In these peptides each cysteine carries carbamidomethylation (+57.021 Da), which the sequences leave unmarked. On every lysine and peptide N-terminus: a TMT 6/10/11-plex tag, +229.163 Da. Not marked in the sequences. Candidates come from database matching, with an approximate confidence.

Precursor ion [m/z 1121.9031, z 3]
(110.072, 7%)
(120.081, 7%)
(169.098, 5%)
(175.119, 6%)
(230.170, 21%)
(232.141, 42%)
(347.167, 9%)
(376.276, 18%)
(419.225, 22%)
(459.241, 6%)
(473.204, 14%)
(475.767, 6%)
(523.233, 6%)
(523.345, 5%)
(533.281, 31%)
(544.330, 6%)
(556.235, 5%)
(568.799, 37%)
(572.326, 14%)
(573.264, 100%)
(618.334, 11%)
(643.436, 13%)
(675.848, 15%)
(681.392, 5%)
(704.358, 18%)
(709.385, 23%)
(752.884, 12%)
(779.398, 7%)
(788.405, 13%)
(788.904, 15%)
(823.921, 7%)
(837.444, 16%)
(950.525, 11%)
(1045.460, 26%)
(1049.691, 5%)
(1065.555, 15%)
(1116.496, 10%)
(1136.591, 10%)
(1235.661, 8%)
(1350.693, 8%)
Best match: DNLHQIDAVDGPAAFLDILAPPYDPEDGR
Conf.: near certain
Runners-up: none
Modified residues: only the fixed ones
Theoretical neutral mass: 3362.6622 Da
Precursor error: +7.5 ppm
Explained intensity: 93%
Cleavages seen: 19 of 28
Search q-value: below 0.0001
Protein: 2-aminoethanethiol dioxygenase (Ado, Q6PDY2)
Observed mass: 3362.687 Da
Order taken from the database: D1-N2, F15-L19, P21-D24, P25-E26
Fragment assignments:
mz,ion
175.119,y1
232.141,y2
347.167,y3
573.264,y5
1045.460,y9
523.233,y9²⁺
1116.496,y10
459.241,b2
572.326,b3
709.385,b4
837.444,b5
419.225,b5²⁺
950.525,b6
475.767,b6²⁺
1065.555,b7
533.281,b7²⁺
1136.591,b8
568.799,b8²⁺
1235.661,b9
618.334,b9²⁺
1350.693,b10
675.848,b10²⁺
704.358,b11²⁺
752.884,b12²⁺
788.405,b13²⁺
823.921,b14²⁺
556.235,y5-NH3
779.398,b13-H2O²⁺
544.330,a3
681.392,a4
169.098,PA internal
473.204,PPYD internal
110.072,Imm-H
120.081,Imm-F
230.170,intact tag
788.904,b13²⁺ 13C

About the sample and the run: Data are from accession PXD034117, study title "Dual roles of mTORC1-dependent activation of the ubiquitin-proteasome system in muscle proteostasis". Taxon: Mus musculus. Experimental condition: material: skeletal muscle. Enzyme: trypsin. Spectrometer: Q Exactive HF.